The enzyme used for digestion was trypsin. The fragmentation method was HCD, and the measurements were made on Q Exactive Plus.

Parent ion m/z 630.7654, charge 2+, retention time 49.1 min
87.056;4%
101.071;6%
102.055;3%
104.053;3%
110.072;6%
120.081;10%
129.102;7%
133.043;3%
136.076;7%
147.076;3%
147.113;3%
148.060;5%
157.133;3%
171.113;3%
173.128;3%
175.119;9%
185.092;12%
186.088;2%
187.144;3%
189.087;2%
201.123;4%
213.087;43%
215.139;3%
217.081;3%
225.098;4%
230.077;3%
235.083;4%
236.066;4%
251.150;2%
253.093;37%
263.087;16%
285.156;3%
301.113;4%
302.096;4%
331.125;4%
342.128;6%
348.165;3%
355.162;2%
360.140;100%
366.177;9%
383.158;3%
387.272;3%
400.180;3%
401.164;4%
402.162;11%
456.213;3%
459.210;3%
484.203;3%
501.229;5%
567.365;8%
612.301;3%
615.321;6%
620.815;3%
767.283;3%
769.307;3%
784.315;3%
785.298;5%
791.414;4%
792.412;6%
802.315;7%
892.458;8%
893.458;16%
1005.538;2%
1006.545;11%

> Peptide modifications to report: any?
No, none to report.

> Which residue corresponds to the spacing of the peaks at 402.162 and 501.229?
The match is valine (V): gap 99.067, residue mass 99.068.

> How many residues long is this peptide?
12 residues in total.

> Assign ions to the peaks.
y1 at 148.060, y2 at 263.087, y3 at 360.140, y4 at 459.210, b2 at 217.081, b3 at 331.125, b4 at 402.162, b5 at 501.229, b8 at 802.315, y3-H2O at 342.128, b5-NH3 at 484.203, b8-H2O at 784.315, b8-NH3 at 785.298, a2 at 189.087, NAV internal at 285.156, DNA internal at 301.113, DDA internal at 302.096, DNAV internal at 400.180, AVDD internal at 401.164, imm N at 87.056, imm E at 102.055

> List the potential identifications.
TDNAVDDAVPDE 0.99
Further peaks fit a co-eluting peptide: DHLTGTMDVIR/2 at m/z 629.32, with y1 at 175.119, b2 at 253.093, b3 at 366.177, y3 at 387.272, y8 at 892.458, y9 at 1005.538